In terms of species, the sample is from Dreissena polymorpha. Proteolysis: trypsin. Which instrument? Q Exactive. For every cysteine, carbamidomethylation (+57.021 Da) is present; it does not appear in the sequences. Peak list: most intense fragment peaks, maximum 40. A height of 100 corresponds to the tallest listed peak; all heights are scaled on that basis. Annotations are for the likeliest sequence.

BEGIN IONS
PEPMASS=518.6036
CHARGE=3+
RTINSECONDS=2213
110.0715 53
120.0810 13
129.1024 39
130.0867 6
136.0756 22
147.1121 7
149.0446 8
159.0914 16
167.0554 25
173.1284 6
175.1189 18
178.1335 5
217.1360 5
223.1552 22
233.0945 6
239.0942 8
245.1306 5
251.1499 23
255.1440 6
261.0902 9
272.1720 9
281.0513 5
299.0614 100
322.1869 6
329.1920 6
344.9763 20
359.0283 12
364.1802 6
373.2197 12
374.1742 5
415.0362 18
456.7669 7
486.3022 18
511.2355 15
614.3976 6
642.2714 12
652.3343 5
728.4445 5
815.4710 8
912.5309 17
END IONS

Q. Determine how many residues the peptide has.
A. Length: 13 residues.

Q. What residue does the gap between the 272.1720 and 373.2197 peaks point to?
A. Taking the difference yields 101.0477, in agreement with threonine (T), residue mass 101.0477.

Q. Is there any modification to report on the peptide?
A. No modification to report.

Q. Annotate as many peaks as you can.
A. 175.1189 (y1 +R) | 272.1720 (y2 +P) | 373.2197 (y3 +T) | 486.3022 (y4 +L) | 614.3976 (y5 +K) | 728.4445 (y6 +N) | 815.4710 (y7 +S) | 912.5309 (y8 +P) | 456.7669 (y8++) | 652.3343 (y11++ +MEM) | 251.1499 (b2 +HL) | 511.2355 (b4 +ME) | 642.2714 (b5 +M) | 255.1440 (y2-NH3) | 364.1802 (b3-H2O) | 223.1552 (a2) | 217.1360 (LM-CO internal) | 233.0945 (ME-CO internal) | 245.1306 (LM internal) | 261.0902 (ME internal) | 374.1742 (LME internal) | 110.0715 (immonium H)

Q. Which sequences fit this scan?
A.
#1 HLMEMPSNKLTPR	99%

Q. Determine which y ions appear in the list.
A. y1, y2, y3, y4, y5, y6, y7, y8 and y11.

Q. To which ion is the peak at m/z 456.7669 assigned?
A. m/z 456.7669 is y8++: the last 8 residues (PSNKLTPR), charge 2+.

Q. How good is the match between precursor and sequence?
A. Using the theoretical m/z of 518.6024, one obtains an error of +2.3 ppm.

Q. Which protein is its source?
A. Cytosol aminopeptidase (DPMN_167154, A0A9D4IYI9), residues 185 to 197.